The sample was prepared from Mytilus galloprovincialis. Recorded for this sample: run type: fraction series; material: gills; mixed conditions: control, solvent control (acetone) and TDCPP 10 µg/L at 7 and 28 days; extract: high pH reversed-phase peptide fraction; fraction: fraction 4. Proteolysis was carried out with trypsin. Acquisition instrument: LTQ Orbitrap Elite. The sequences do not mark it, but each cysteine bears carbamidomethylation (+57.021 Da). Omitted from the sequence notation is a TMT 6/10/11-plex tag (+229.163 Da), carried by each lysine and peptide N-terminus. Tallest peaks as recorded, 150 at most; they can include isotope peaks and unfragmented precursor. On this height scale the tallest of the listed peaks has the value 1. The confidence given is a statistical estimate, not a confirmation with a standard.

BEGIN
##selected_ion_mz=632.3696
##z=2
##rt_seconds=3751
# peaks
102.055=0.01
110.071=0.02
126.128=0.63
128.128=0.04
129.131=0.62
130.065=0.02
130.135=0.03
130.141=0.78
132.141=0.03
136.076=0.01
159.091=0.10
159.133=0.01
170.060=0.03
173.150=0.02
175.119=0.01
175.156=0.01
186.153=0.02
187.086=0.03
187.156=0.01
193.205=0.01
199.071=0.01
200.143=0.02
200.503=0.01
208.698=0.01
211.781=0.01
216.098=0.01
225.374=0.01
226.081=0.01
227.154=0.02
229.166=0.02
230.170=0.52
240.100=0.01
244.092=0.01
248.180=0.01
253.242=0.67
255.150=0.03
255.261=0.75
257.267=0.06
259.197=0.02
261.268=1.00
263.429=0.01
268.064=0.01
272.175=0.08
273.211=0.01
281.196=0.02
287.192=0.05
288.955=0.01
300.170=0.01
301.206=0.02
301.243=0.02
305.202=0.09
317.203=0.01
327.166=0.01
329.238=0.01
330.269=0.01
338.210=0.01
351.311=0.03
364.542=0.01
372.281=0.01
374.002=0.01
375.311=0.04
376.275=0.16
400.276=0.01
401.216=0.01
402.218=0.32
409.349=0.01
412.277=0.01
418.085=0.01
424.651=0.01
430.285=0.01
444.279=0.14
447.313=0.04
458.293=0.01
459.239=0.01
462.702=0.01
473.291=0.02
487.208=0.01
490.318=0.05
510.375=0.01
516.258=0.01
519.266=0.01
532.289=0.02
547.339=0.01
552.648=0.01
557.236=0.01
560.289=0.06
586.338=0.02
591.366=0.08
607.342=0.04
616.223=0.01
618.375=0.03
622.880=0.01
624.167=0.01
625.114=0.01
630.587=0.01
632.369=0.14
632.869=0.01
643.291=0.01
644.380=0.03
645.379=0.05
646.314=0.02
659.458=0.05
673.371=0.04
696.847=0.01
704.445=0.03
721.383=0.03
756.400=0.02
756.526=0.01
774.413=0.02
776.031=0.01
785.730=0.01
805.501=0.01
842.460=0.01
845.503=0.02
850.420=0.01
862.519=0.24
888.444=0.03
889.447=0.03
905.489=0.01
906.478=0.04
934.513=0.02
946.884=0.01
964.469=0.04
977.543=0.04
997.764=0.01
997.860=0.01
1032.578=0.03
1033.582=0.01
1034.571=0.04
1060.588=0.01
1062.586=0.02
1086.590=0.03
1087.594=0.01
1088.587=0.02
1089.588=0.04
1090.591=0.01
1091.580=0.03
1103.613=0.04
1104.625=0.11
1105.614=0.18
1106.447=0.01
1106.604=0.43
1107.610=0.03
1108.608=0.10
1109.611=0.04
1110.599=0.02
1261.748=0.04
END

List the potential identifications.
GN[Deamidated]GTITNK
Probability correct: 0.99

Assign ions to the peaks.
ion	m/z
tag reporter	130.141
tag reporter	126.128
tag reporter	129.131
cleaved tag	230.170
b2	402.218
y6	862.519
y1	376.275
precursor^2+	632.369
y3	591.366
b4	560.289
b1	287.192
a5	645.379
y2	490.318
tag reporter	128.128
y7	977.543
b5	673.371
y4	704.445
tag reporter	130.135
b6	774.413
a1	259.197
a4	532.289
y2-NH3	473.291
b3	459.239
y5	805.501
precursor^2+ M+1	632.869

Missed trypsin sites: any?
No missed sites.

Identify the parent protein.
LTD domain-containing protein (MGAL_10B025541, A0A8B6BUK4), residues 1049 to 1056.